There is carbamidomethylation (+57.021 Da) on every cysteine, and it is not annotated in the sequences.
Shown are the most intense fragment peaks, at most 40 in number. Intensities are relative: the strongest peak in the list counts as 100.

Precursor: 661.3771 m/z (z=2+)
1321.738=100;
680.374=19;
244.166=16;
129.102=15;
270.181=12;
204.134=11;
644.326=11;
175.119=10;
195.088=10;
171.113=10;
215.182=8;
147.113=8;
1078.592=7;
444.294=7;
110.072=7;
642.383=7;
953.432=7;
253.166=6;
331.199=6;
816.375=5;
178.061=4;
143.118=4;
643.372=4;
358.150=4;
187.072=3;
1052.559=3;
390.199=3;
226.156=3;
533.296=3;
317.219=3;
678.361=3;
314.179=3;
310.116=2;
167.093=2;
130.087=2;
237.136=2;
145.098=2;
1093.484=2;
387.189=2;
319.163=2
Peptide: LRPTPDPTLSPK (strong)
Modified residues: none
Theoretical neutral mass: 1320.7402 Da
From protein: Peroxidase (LOC100839855, I1H4A0)
Residues: 215-226
Neutral mass: 1320.740 Da
Labelled peaks:
m/z 129.102: y1-H2O
m/z 130.087: y1-NH3
m/z 147.113: y1
m/z 226.156: y2-H2O
m/z 244.166: y2
m/z 253.166: b2-NH3
m/z 331.199: y3
m/z 642.383: y6
m/z 680.374: b6
m/z 1052.559: y10
m/z 1078.592: b10

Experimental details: Taxon: Brachypodium distachyon. Experimental condition: material: leaf; health: healthy; extract: co-immunoprecipitation eluate, in-gel trypsin digest. Digested with trypsin. Spectra from Q Exactive HF. Where isotope peaks gave a fragment's charge, it was converted to its singly charged m/z.